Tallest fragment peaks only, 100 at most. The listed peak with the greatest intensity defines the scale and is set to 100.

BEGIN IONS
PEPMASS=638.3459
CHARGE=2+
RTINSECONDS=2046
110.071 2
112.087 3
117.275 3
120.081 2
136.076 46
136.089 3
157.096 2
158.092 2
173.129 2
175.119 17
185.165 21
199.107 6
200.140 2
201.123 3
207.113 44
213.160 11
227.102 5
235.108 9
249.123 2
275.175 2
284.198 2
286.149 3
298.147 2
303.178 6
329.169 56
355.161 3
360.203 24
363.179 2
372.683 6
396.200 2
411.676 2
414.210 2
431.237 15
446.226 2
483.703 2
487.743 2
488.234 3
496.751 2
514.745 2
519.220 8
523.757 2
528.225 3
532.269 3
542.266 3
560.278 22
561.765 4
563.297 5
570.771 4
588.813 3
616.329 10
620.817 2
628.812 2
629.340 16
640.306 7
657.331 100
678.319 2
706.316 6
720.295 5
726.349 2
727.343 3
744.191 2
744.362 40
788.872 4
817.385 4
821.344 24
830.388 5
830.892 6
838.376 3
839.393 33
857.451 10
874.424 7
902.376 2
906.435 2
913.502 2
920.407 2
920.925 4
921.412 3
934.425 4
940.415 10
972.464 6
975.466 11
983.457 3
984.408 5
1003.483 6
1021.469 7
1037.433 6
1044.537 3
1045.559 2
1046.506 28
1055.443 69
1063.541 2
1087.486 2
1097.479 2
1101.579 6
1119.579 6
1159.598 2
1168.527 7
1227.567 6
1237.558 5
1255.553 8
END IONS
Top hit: VIATGDRTVMGR [99%]
Modifications: none
Elemental formula: C52H94N18O17S
Precursor mass error: +0.6 ppm
Intensity explained: 20%
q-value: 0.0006
Measured neutral mass: 1274.677 Da
Specificity: one end was not made by the enzyme
Labelled peaks: 175.119 y1, 363.179 y3, 563.297 y5, 360.203 y6++, 446.226 y8++, 496.751 y9++, 1063.541 y10, 532.269 y10++, 588.813 y11++, 213.160 b2, 284.198 b3, 913.502 b9, 1044.537 b10, 1101.579 b11, 158.092 y1-NH3, 874.424 y8-NH3, 975.466 y9-NH3, 487.743 y9-H2O++, 488.234 y9-NH3++, 1046.506 y10-NH3, 523.757 y10-NH3++, 1159.598 y11-NH3, 185.165 a2, 629.340 precursor-H2O++, 112.087 immonium R-NH3

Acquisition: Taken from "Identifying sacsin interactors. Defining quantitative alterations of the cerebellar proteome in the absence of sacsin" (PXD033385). Species listed for the study: Homo sapiens and Mus musculus. Recorded for this sample: strain: C57BL/6; material: cerebellum; genotype: Sacs knockout; extract: whole tissue lysate (8 M urea); method: Orbitrap Exploris 480. The protease here was trypsin. How were the ions fragmented? By HCD.